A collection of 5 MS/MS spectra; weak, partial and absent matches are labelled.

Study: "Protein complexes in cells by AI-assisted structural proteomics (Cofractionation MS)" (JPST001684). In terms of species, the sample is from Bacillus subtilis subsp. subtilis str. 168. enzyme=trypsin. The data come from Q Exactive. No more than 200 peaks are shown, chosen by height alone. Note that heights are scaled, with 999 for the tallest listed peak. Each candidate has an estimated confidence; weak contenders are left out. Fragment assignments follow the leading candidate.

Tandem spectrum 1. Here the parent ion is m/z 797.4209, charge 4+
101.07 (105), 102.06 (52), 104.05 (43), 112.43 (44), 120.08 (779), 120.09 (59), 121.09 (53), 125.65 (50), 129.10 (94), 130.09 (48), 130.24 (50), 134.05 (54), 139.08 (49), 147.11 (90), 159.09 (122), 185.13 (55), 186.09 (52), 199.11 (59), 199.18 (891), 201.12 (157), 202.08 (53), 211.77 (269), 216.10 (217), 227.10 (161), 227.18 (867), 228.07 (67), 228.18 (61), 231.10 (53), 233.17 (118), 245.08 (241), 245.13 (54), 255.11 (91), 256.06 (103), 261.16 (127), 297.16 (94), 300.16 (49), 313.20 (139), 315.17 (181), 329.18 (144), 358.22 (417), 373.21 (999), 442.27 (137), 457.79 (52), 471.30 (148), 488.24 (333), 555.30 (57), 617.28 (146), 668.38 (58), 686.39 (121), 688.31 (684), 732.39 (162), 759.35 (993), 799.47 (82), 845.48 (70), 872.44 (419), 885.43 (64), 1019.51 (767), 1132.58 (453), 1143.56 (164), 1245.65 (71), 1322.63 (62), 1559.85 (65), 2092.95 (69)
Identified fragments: 147.11: y_1, 373.21: y_3, 488.24: y_4, 617.28: y_5, 688.31: y_6, 759.35: y_7, 872.44: y_8, 1019.51: y_9, 1132.58: y_10, 1245.65: y_11, 1559.85: y_14, 227.18: b_2, 358.22: b_3, 471.30: b_4, 686.39: b_7, 799.47: b_8, 1143.56: b_11, 129.10: y_1-H2O, 130.09: y_1-NH3, 668.38: b_7-H2O, 199.18: a_2, 185.13: int. AI, 186.09: int. AN, 199.11: int. PE-CO, 201.12: int. SI, 202.08: int. NS, 216.10: int. SQ, 227.10: int. PE, 233.17: int. LF-CO, 245.08: int. ED, 245.13: int. IM, 261.16: int. LF, 297.16: int. NSI-H2O, 300.16: int. AID, 315.17: int. NSI, 329.18: int. SQL, 442.27: int. SQLL, 101.07: imm. Q, 102.06: imm. E, 104.05: imm. M, 120.08: imm. F, 121.09: imm. F 13C, 228.18: b_2 13C
Assignment: IIMLGSAIDDNVANSIVSQLLFLAAEDPEK (confidence 99%)
Mass error: +0.5 ppm
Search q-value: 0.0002
Order taken from the database: G5-A7, D9-N11, V12-I16, V17-Q19, P28-E29

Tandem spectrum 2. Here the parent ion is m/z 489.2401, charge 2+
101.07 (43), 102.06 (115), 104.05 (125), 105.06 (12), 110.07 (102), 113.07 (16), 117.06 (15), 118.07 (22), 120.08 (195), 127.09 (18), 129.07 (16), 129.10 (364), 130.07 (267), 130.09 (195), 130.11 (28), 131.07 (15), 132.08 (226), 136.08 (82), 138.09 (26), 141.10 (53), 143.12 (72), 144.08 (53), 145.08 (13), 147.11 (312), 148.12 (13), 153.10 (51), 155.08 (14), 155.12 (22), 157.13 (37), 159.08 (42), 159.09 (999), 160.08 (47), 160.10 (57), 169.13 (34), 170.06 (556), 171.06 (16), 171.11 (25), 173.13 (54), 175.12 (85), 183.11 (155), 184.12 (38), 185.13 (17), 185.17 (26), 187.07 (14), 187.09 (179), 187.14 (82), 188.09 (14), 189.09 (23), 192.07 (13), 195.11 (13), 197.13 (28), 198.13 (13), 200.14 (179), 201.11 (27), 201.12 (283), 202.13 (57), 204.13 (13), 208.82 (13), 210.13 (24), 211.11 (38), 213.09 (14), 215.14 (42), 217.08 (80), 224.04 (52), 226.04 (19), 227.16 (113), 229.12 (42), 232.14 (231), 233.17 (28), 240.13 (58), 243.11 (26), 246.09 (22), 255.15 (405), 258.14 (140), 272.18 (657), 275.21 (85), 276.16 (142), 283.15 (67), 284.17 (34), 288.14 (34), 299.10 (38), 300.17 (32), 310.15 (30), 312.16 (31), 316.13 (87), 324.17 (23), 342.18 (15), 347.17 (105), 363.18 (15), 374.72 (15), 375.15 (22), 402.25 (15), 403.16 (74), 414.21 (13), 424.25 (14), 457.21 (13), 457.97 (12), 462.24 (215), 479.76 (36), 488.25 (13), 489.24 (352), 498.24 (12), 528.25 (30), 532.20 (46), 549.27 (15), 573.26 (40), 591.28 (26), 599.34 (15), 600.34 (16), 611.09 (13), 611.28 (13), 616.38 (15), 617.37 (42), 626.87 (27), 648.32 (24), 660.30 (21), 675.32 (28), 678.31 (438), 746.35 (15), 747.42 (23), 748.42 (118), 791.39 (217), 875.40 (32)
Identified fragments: 147.11: y_1, 276.16: y_2, 462.24: y_3, 591.28: y_4, 678.31: y_5, 791.39: y_6, 300.17: b_2, 129.10: y_1-H2O, 130.09: y_1-NH3, 258.14: y_2-H2O, 573.26: y_4-H2O, 660.30: y_5-H2O, 272.18: a_2, 489.24: precursor²⁺, 403.16: int. SEW, 532.20: int. SEWE, 102.06: imm. E, 159.09: imm. W, 130.11: y_1-H2O 13C, 148.12: y_1 13C, 160.10: imm. W 13C
Assignment: WISEWEK (confidence 99%)
Mass error: +0.2 ppm
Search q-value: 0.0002
Order taken from the database: none

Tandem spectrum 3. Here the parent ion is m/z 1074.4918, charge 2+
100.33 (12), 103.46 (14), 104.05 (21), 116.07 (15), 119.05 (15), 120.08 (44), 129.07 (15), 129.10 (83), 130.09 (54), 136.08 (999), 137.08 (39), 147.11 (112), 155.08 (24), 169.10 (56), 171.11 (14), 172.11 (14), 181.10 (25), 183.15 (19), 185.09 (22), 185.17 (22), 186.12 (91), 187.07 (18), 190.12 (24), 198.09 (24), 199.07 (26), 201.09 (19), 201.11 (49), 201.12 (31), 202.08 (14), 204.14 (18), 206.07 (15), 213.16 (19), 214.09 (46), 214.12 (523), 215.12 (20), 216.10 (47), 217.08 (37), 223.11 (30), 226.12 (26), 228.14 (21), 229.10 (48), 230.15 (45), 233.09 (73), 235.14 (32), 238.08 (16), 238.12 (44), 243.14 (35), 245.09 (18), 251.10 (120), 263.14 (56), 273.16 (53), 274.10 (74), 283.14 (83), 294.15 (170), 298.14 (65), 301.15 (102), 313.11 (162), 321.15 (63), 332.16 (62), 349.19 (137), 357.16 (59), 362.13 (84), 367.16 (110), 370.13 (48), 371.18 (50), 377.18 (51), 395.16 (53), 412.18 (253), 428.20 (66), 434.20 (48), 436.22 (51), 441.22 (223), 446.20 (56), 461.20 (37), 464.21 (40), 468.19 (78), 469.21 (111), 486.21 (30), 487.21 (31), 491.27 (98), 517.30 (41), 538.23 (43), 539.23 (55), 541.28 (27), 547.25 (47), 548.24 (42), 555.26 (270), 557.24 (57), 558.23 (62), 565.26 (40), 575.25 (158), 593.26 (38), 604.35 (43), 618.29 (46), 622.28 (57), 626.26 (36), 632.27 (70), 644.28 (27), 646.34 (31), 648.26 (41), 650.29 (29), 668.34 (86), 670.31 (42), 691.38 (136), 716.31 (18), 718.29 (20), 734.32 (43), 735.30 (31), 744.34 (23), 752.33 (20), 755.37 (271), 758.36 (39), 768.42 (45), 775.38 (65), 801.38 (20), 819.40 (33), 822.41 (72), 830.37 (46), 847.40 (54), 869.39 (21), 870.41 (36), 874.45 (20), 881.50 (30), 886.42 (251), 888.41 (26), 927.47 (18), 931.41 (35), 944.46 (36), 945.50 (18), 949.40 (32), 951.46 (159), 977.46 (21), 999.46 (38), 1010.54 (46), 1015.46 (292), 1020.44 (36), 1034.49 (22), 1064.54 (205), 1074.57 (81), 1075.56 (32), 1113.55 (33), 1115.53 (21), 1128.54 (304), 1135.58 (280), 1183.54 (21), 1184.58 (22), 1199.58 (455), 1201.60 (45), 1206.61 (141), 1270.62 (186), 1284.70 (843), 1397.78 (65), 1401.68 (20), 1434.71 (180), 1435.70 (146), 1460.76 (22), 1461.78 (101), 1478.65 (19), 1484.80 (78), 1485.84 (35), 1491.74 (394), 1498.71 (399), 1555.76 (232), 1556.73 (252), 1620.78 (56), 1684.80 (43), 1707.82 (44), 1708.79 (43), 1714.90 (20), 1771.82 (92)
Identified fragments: 147.11: y_1, 294.15: y_2, 441.22: y_3, 555.26: y_4, 668.34: y_5, 755.37: y_6, 886.42: y_7, 1015.46: y_8, 1128.54: y_9, 1199.58: y_10, 1270.62: y_11, 1498.71: y_13, 1771.82: y_16, 214.12: b_3, 377.18: b_4, 464.21: b_5, 593.26: b_6, 650.29: b_7, 1020.44: b_11, 129.10: y_1-H2O, 130.09: y_1-NH3, 230.15: y_2-CH4SO, 604.35: y_5-CH4SO, 822.41: y_7-CH4SO, 869.39: y_7-NH3, 951.46: y_8-CH4SO, 1064.54: y_9-CH4SO, 1135.58: y_10-CH4SO, 1434.71: y_13-CH4SO, 1491.74: y_14-CH4SO, 1620.78: y_15-CH4SO, 1707.82: y_16-CH4SO, 446.20: b_5-H2O, 575.25: b_6-H2O, 632.27: b_7-H2O, 931.41: b_10-H2O, 1115.53: b_12-H2O, 186.12: a_3, 349.19: a_4, 436.22: a_5, 565.26: a_6, 622.28: a_7, 155.08: int. GP, 187.07: int. EG, 199.07: int. SE-H2O, 201.11: int. PM-CO, 201.12: int. SL, 217.08: int. SE, 223.11: int. YS-CO, 228.14: int. LN, 229.10: int. PM, 233.09: int. YS-H2O, 251.10: int. YS, 274.10: int. SEG, 371.18: int. PMAA, 461.20: int. LEMS, 104.05: imm. M, 120.08: imm. F, 136.08: imm. Y, 137.08: imm. Y 13C, 215.12: b_3 13C
Assignment: GGVYSEGPMAALEMSLNFM(ox)K (confidence 99%)
Mass error: -2.2 ppm
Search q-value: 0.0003
Order taken from the database: G1-V3, P8-M9

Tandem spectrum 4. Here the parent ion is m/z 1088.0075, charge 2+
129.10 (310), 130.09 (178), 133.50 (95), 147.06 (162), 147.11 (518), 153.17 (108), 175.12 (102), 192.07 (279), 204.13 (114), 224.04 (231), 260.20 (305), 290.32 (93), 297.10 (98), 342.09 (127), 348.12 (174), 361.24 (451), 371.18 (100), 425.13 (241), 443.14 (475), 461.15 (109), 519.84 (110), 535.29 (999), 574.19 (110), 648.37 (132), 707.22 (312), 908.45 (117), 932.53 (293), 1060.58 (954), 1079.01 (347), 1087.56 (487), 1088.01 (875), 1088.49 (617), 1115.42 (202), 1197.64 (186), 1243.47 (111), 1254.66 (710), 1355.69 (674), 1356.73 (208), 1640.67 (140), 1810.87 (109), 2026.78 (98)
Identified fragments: 147.11: y_1, 260.20: y_2, 361.24: y_3, 535.29: y_4, 648.37: y_5, 932.53: y_8, 1060.58: y_10, 1197.64: y_11, 1254.66: y_12, 908.45: y_17²⁺, 461.15: b_4, 707.22: b_6, 1115.42: b_10, 129.10: y_1-H2O, 130.09: y_1-NH3, 342.09: b_3-H2O, 443.14: b_4-H2O, 574.19: b_5-H2O, 1079.01: precursor-H2O²⁺, 1088.01: precursor²⁺, 348.12: int. DTM
Assignment: EDDTMDITGHGAGNLIC[+71.0371]TLK (confidence 90%)

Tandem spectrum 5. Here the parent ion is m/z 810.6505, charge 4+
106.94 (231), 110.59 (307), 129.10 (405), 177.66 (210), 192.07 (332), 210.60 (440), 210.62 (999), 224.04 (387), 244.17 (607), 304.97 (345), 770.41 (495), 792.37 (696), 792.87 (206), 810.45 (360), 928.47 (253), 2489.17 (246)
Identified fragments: 244.17: y_2, 770.41: y_8, 928.47: y_10, 129.10: y_1-H2O
Assignment: FAGC[+71.0371]YHGHSDLVLVAAGSGPSTLGTPDSAGVPK (confidence 60%); alternatively another sequence or form (confidence 40%)